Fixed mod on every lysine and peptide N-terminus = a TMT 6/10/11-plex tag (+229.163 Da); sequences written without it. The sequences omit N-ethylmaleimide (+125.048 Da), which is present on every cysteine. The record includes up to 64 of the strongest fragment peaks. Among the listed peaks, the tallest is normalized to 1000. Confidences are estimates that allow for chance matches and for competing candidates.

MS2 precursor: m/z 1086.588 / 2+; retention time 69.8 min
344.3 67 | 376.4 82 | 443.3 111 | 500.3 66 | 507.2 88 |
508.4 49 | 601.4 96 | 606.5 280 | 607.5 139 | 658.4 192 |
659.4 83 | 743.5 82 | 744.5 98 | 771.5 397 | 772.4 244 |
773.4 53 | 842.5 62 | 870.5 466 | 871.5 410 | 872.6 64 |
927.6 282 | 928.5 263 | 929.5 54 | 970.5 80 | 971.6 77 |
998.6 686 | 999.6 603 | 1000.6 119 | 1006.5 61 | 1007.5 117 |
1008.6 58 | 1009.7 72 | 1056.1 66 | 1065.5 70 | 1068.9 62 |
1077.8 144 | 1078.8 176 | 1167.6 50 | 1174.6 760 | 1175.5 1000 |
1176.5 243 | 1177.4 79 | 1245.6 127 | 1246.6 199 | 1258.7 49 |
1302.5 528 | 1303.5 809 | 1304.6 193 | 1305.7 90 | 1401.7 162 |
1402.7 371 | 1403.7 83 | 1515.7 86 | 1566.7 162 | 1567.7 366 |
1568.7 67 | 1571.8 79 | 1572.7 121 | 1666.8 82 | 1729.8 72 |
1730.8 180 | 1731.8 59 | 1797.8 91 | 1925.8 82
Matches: {"NVGTGLVGAPACGDVMK": 0.99}
Elemental formula: C88[13C]8H160N22[15N]2O28S2
Explained intensity: 45%
Bond coverage: 13 of 16
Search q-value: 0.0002
From protein: Iron-sulfur cluster assembly enzyme ISCU (Iscu, Q9D7P6)
Protein positions: 59-75
Protein's organism: Mus musculus
Stretches of unproven order: P10-A11, C12-D14
What each peak is: 1174.6 (y(8)); 998.6 (b(9)); 1302.5 (y(10)); 870.5 (b(7)); 771.5 (b(6)); 927.6 (b(8)); 606.5 (y(3)); 772.4 (b(6) iso1); 658.4 (b(5)); 1401.7 (y(11)); 1566.7 (b(14)); 1077.8 (p-H2O^2); 607.5 (y(3) iso1); 1245.6 (y(9)); 443.3 (b(2)); 601.4 (b(4)); 507.2 (y(2)); 659.4 (b(5) iso1); 376.4 (y(1)); 743.5 (a(6)); 970.5 (a(9)); 1571.8 (y(13)); 1729.8 (y(15)); 344.3 (b(1)); 500.3 (b(3)); 842.5 (a(7)); 1006.5 (y(6))

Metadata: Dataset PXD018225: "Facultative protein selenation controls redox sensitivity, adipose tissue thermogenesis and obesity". Organism(s): Mus musculus. Proteolysis: trypsin. MS/MS on LTQ Orbitrap Velos, fragmentation by CID. Fragment m/z values are accurate only to about 0.5.